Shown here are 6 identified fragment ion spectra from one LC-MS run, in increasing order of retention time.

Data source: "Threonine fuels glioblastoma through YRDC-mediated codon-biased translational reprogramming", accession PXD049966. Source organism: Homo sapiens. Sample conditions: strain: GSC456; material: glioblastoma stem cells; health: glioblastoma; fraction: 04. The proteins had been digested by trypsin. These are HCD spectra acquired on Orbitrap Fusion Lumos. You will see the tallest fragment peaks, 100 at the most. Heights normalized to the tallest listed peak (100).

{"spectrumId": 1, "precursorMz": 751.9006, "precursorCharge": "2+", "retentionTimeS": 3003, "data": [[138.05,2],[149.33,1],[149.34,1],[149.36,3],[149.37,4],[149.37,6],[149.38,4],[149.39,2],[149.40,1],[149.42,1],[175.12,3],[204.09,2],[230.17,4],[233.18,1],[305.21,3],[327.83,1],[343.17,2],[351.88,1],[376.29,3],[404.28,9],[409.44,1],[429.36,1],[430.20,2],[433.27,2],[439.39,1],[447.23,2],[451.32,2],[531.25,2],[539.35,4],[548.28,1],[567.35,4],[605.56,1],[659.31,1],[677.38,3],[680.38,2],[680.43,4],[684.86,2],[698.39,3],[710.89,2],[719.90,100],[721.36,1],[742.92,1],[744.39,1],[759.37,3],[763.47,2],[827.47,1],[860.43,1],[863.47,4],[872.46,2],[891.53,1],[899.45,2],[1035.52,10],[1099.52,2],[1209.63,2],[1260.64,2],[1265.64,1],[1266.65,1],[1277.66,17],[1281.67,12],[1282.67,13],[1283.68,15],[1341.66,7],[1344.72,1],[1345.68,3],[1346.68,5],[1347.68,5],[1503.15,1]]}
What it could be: {"(+304.21)-VYLM(+15.99)QTSGQR": "90%"}
Modified residues: a TMTpro tag on the N-terminus and oxidation on M4 | Calculated mass: 1501.7884 Da | Precursor error: -1.1 ppm | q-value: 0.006 | From protein: ATP-binding cassette sub-family B member 10, mitochondrial (ABCB10, Q9NRK6) | Order not fixed by the main ion series: S7-Q9
What each peak is: p-CH4SO^2+ = 719.90 | y9-CH4SO = 1035.52 | b1 = 404.28 | b3 = 680.43 | a2 = 539.35 | b2 = 567.35 | a1 = 376.29 | y1 = 175.12 | cleaved tag = 305.21 | y7-CH4SO = 759.37 | y9 = 1099.52 | y4-NH3 = 430.20 | y4 = 447.23 | y5-NH3 = 531.25 | y8-CH4SO = 872.46 | y3-NH3 = 343.17 | b4-CH4SO = 763.47 | b5-CH4SO = 891.53 | b4 = 827.47 | y5 = 548.28 | y6-NH3 = 659.31

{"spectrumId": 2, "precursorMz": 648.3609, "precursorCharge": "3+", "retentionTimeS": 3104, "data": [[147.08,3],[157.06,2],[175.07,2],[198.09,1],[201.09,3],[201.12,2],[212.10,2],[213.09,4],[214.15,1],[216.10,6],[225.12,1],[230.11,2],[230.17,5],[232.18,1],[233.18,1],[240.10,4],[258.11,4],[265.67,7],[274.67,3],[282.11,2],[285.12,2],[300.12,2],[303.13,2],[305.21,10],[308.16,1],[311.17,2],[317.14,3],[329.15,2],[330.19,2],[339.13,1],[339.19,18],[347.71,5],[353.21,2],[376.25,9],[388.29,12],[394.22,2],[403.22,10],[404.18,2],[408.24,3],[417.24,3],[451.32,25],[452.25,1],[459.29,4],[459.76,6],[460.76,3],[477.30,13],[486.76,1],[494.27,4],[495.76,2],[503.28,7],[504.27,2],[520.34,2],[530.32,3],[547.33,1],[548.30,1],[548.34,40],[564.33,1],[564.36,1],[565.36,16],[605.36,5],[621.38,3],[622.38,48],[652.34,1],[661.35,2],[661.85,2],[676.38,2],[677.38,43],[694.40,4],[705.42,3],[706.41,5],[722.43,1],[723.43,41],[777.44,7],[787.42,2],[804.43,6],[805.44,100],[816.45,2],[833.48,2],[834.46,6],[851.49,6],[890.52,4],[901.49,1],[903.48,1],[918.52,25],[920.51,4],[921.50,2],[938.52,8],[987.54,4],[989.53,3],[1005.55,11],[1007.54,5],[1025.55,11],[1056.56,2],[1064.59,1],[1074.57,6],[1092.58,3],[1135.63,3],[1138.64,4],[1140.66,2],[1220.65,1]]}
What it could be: {"(+304.21)-ATAEQISSQTGNK(+304.21)": "99%"}
Modified residues: a TMTpro tag on the N-terminus and a TMTpro tag on K13 | Calculated mass: 1942.0617 Da | Precursor error: -0.4 ppm | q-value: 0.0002 | From protein: 2,4-dienoyl-CoA reductase [(3E)-enoyl-CoA-producing], mitochondrial (DECR1, Q16698) | Order not fixed by the main ion series: none
What each peak is: b5 = 805.44 | y3 = 622.38 | b4 = 677.38 | y4 = 723.43 | b3 = 548.34 | b6 = 918.52 | y1 = 451.32 | y2 = 565.36 | b2 = 477.30 | b7 = 1005.55 | y7 = 1025.55 | cleaved tag = 305.21 | b1 = 376.25 | y6 = 938.52 | a5 = 777.44 | y5-NH3 = 834.46 | b8-H2O = 1074.57 | SQ internal = 216.10 | y5 = 851.49 | y3-NH3 = 605.36 | y7-H2O = 1007.54 | y4-NH3 = 706.41 | EQ-H2O internal = 240.10 | b7-H2O = 987.54 | EQ internal = 258.11 | y6-H2O = 920.51 | a6 = 890.52 | b2-H2O = 459.29 | y8 = 1138.64 | AE internal = 201.09 | y2-NH3^2+ = 274.67 | b3-H2O = 530.32 | y4-H2O = 705.42 | b8 = 1092.58 | y5-H2O^2+ = 417.24 | SQT internal = 317.14 | SS-CO internal = 147.08 | y6-H2O^2+ = 460.76 | QT-H2O internal = 212.10 | y6-NH3 = 921.50 | IS internal = 201.12 | b5-H2O = 787.42 | SSQT internal = 404.18 | y5-H2O = 833.48 | a3 = 520.34 | y7-H2O^2+ = 504.27 | QT internal = 230.11 | SS internal = 175.07 | AEQ internal = 329.15 | SS-H2O internal = 157.06 | SSQ-H2O internal = 285.12 | y4-H2O^2+ = 353.21 | SSQ internal = 303.13 | a8 = 1064.59 | SQ-H2O internal = 198.09 | b6-NH3 = 901.49 | b9 = 1220.65

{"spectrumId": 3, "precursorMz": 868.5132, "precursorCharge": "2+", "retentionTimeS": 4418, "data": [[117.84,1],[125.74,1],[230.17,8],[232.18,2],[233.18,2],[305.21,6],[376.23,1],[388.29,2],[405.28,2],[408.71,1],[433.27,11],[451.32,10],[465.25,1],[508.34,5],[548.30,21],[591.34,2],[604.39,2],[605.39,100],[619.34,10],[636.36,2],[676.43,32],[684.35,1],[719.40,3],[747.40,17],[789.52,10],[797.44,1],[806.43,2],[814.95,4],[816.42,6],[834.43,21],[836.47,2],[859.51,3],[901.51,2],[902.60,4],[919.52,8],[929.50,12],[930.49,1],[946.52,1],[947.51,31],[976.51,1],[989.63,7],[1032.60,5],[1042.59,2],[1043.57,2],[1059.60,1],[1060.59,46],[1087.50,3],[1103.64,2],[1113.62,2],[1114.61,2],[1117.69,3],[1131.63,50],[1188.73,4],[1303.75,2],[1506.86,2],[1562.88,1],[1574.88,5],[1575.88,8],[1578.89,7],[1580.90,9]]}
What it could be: {"(+304.21)-QDAQSLLAPGK(+304.21)": "99%"}
Modified residues: a TMTpro tag on the N-terminus and a TMTpro tag on K11 | Calculated mass: 1735.0125 Da | Precursor error: -0.4 ppm | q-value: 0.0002 | From protein: Alpha-aminoadipic semialdehyde synthase, mitochondrial (AASS, Q9UDR5) | Order not fixed by the main ion series: none
What each peak is: y3 = 605.39 | b8 = 1131.63 | b7 = 1060.59 | y4 = 676.43 | b6 = 947.51 | b2 = 548.30 | b5 = 834.43 | b4 = 747.40 | b6-H2O = 929.50 | b1 = 433.27 | b3 = 619.34 | y5 = 789.52 | y1 = 451.32 | a6 = 919.52 | y7 = 989.63 | b5-H2O = 816.42 | cleaved tag = 305.21 | y2 = 508.34 | a7 = 1032.60 | y9 = 1188.73 | y6 = 902.60 | p-H2O^2+ = 859.51 | a4 = 719.40 | y8 = 1117.69 | y10 = 1303.75 | a5 = 806.43 | a8 = 1103.64 | a1 = 405.28 | b8-NH3 = 1114.61 | b8-H2O = 1113.62 | b7-NH3 = 1043.57 | a3 = 591.34 | b7-H2O = 1042.59 | b6-NH3 = 930.49

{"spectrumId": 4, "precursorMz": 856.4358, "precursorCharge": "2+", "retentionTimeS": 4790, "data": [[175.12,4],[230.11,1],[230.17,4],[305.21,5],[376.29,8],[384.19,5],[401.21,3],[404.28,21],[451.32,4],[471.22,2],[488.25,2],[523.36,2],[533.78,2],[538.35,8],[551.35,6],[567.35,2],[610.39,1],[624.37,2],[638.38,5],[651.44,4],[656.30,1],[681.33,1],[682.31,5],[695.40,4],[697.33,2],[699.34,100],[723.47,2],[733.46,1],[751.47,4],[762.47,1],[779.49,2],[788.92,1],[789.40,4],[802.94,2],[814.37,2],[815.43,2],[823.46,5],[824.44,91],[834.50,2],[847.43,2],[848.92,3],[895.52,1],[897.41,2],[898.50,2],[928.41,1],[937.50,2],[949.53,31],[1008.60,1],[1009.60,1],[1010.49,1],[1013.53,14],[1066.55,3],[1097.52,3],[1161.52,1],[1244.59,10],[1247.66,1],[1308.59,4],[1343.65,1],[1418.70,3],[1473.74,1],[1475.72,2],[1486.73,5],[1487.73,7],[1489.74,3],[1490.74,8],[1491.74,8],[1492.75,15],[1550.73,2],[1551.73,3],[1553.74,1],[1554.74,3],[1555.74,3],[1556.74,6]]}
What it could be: {"(+304.21)-VFSLM(+15.99)DPNSPER": "99%"}
Modified residues: a TMTpro tag on the N-terminus and oxidation on M5 | Calculated mass: 1710.8572 Da | Precursor error: -0.1 ppm | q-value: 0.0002 | From protein: Golgi to ER traffic protein 4 homolog (GET4, Q7L5D6) | Order not fixed by the main ion series: P7-N8, P10-E11
What each peak is: y6 = 699.34 | p-CH4SO^2+ = 824.44 | b6-CH4SO = 949.53 | b1 = 404.28 | b6 = 1013.53 | y11-CH4SO = 1244.59 | a1 = 376.29 | b2 = 551.35 | b3 = 638.38 | cleaved tag = 305.21 | y3-NH3 = 384.19 | y6-NH3 = 682.31 | b4 = 751.47 | y1 = 175.12 | y11 = 1308.59 | y10-CH4SO = 1097.52 | y3 = 401.21 | b5-CH4SO = 834.50 | a4 = 723.47 | y4 = 488.25 | y4-NH3 = 471.22 | a2 = 523.36 | p-H2O^2+ = 847.43 | y8-CH4SO = 897.41 | y7 = 814.37 | b5 = 898.50 | y10 = 1161.52 | b4-H2O = 733.46 | b9-CH4SO = 1247.66 | y9-CH4SO = 1010.49 | a3 = 610.39 | y6-H2O = 681.33
Probable second peptide in the scan: (+304.21)-VYGAQNEM(+15.99)C(+57.02)LATQQLSK(+304.21) (3+, m/z 855.78): y1 = 451.32 | y2 = 538.35 | b2 = 567.35 | b3 = 624.37 | y3 = 651.44 | b4 = 695.40 | y4 = 779.49 | b5 = 823.46 | b6 = 937.50 | y6 = 1008.60 | b7 = 1066.55

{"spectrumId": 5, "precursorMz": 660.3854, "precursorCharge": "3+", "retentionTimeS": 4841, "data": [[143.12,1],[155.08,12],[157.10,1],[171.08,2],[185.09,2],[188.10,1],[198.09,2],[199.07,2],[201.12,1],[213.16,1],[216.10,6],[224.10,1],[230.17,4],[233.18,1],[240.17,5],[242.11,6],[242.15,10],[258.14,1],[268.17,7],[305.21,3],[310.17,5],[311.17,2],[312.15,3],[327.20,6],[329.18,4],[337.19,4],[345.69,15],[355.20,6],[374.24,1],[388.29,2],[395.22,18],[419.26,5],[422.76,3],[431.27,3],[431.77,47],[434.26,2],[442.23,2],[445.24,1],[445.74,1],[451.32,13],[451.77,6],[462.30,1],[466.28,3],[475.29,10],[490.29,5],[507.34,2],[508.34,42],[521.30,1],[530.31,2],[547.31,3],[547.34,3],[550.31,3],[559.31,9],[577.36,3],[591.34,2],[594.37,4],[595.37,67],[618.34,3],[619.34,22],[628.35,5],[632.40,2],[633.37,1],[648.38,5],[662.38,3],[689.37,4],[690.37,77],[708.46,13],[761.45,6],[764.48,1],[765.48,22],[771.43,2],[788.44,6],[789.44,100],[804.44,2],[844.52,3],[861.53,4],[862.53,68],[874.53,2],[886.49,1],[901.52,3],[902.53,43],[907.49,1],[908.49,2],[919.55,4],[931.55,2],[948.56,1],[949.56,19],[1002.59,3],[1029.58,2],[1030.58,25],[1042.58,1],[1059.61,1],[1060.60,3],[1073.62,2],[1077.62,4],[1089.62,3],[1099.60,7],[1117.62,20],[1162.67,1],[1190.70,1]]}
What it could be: {"(+304.21)-NAEAVLQSPGLSGK(+304.21)": "99%"}
Modified residues: a TMTpro tag on the N-terminus and a TMTpro tag on K14 | Calculated mass: 1978.1344 Da | Precursor error: -0.0 ppm | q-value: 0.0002 | From protein: Protein flightless-1 homolog (FLII, Q13045) | Order not fixed by the main ion series: none
What each peak is: b5 = 789.44 | b4 = 690.37 | y6 = 862.53 | y3 = 595.37 | y6^2+ = 431.77 | b6 = 902.53 | y2 = 508.34 | b7 = 1030.58 | y5 = 765.48 | b3 = 619.34 | b8 = 1117.62 | y7 = 949.56 | y1 = 451.32 | y4 = 708.46 | PG internal = 155.08 | LQ internal = 242.15 | y7^2+ = 475.29 | PGL internal = 268.17 | b8-H2O = 1099.60 | SPG internal = 242.11 | SPGL internal = 355.20 | a5 = 761.45 | QS internal = 216.10 | b1 = 419.26 | b2 = 490.29 | LQS internal = 329.18 | y8 = 1077.62 | cleaved tag = 305.21 | y6-H2O^2+ = 422.76 | a4 = 662.38 | a7 = 1002.59 | y6-H2O = 844.52 | y3-H2O = 577.36 | a8 = 1089.62 | y8-NH3 = 1060.60 | y7-H2O^2+ = 466.28 | QS-H2O internal = 198.09 | SP internal = 185.09 | LQS-H2O internal = 311.17 | a6 = 874.53 | y8-H2O^2+ = 530.31 | y7-H2O = 931.55 | b5-H2O = 771.43 | a3 = 591.34 | SPG-H2O internal = 224.10 | SP-CO internal = 157.10 | y9 = 1190.70 | VL internal = 213.16 | LS internal = 201.12 | QS-CO internal = 188.10 | GLS internal = 258.14 | a2 = 462.30 | y5-H2O^2+ = 374.24 | y8-H2O = 1059.61

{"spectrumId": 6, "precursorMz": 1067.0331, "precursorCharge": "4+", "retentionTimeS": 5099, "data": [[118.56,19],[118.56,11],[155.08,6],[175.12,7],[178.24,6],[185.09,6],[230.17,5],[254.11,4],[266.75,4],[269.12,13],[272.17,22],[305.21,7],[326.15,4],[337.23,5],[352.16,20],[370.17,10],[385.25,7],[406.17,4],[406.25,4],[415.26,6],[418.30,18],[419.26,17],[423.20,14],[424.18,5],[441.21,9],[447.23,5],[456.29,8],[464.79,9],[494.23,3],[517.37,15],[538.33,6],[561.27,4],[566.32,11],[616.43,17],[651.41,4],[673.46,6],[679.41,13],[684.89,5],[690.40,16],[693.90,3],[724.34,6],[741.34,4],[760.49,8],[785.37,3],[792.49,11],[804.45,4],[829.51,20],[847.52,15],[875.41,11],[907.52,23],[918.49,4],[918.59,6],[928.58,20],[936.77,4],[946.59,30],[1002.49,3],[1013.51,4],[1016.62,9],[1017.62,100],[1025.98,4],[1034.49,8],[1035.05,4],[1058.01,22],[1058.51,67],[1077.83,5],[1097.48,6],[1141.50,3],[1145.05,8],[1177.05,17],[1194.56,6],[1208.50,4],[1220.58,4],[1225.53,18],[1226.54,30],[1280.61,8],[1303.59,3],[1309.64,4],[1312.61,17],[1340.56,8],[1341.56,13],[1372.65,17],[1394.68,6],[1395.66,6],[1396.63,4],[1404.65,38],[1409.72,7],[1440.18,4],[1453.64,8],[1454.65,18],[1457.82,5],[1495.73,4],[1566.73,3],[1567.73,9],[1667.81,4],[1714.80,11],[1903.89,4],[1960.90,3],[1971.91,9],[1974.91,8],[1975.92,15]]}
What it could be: {"(+304.21)-IVVGSSVAPGNTAPSPSSPTSPTSDATTSLEM(+15.99)NNPHAIPR": "99%"}
Modified residues: a TMTpro tag on the N-terminus and oxidation on M32 | Calculated mass: 4264.1242 Da | Precursor error: -4.9 ppm | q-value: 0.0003 | From protein: Protein numb homolog (NUMB, P49757) | Order not fixed by the main ion series: P9-T12, P14-S15, P16-S17, P19-S21, P22-D25, A26-T27, S29-L30, E31-M32, P35-H36
What each peak is: b8 = 1017.62 | y27^2+ = 1404.65 | b7 = 946.59 | y2 = 272.17 | b7-H2O = 928.58 | b6-H2O = 829.51 | b1 = 418.30 | y22^2+ = 1177.05 | y27-CH4SO^2+ = 1372.65 | b3 = 616.43 | y25^2+ = 1312.61 | y6 = 690.40 | b6 = 847.52 | b2 = 517.37 | PGN internal = 269.12 | y25^3+ = 875.41 | PGNT internal = 370.17 | PGNTA internal = 441.21 | y31-NH3^2+ = 1567.73 | y22-CH4SO^2+ = 1145.05 | b5 = 760.49 | y19^2+ = 1034.49 | y25-CH4SO^2+ = 1280.61 | y4 = 456.29 | y1 = 175.12 | y3 = 385.25 | cleaved tag = 305.21 | y12 = 1394.68 | a7 = 918.59 | b4 = 673.46 | y27-H2O^2+ = 1395.66 | y10 = 1194.56 | PG internal = 155.08 | PS internal = 185.09 | b13 = 1457.82 | y28^2+ = 1440.18 | y8 = 918.49 | y15 = 1667.81 | y7 = 804.45 | y23^2+ = 1220.58 | y27^3+ = 936.77 | NNP internal = 326.15 | y13 = 1495.73 | y19-NH3^2+ = 1025.98 | y19-CH4SO^2+ = 1002.49